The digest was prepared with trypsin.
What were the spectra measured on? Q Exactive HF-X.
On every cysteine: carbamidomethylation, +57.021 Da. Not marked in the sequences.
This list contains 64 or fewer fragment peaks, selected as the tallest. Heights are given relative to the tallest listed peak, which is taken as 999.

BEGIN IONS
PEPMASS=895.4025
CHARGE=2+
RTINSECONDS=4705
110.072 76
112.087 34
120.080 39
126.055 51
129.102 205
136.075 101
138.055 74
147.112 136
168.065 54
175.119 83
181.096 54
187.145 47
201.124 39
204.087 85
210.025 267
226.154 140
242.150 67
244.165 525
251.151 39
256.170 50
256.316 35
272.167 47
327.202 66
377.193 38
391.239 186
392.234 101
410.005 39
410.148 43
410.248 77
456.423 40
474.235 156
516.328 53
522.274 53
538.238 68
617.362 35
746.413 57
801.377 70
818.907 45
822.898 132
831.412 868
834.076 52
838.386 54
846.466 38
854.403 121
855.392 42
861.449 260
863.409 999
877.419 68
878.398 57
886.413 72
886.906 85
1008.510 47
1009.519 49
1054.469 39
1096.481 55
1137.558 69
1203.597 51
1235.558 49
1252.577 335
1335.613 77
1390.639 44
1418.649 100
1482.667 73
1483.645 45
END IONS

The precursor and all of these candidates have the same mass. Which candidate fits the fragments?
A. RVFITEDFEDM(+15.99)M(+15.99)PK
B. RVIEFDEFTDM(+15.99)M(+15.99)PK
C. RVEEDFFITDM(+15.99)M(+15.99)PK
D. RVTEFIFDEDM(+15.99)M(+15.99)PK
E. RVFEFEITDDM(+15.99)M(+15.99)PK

Best fit: A
Match counts for b and y ions: 9 for A, 5 for B, 5 for C, 7 for D and 5 for E.

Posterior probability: 0.90
Assigned peaks: 112.087 (imm(R-NH3)) | 120.080 (imm(F)) | 129.102 (y1-H2O) | 147.112 (y1) | 226.154 (y2-H2O) | 244.165 (y2) | 327.202 (y3-CH4SO) | 474.235 (y4-CH4SO) | 516.328 (b4) | 538.238 (y4) | 746.413 (b6) | 861.449 (b7) | 863.409 (p-CH4SO(2+)) | 886.413 (p-H2O(2+)) | 886.906 (p-NH3(2+)) | 1008.510 (b8) | 1009.519 (b8 13C) | 1137.558 (b9) | 1235.558 (b10-NH3) | 1252.577 (b10) | 1335.613 (b11-CH4SO)